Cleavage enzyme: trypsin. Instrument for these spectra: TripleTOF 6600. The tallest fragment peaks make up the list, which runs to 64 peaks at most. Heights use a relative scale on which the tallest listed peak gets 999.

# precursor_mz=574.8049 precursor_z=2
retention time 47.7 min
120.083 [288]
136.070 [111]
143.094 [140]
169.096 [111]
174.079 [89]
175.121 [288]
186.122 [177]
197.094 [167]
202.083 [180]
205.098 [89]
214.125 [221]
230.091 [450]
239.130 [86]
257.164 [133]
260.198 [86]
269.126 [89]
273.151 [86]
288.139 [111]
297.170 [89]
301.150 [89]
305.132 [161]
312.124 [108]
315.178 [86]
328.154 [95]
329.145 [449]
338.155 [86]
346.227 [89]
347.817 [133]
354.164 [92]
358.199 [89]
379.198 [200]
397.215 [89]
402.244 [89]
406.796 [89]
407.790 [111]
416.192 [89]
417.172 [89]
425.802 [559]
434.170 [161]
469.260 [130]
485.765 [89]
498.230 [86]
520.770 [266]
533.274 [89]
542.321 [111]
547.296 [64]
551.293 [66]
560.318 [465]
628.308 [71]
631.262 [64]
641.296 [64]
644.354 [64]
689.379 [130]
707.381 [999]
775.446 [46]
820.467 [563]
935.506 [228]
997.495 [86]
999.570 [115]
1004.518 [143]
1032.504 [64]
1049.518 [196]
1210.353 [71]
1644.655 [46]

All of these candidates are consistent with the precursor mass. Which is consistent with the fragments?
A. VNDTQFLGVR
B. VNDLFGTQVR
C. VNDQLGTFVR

Pick B, VNDLFGTQVR. b and y ions matched in the spectrum: 5 for A, 8 for B and 5 for C.

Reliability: 99%
Fragment annotation: 120.08 -> imm. F | 175.12 -> y1 | 186.12 -> a2 | 197.09 -> b2-NH3 | 205.10 -> int(FG) | 257.16 -> y2-NH3 | 301.15 -> a3 | 312.12 -> b3-NH3 | 329.15 -> b3 | 402.24 -> y3 | 560.32 -> y5 | 628.31 -> b6-H2O | 689.38 -> y6-H2O | 707.38 -> y6 | 820.47 -> y7 | 935.51 -> y8 | 1032.50 -> y9-NH3 | 1049.52 -> y9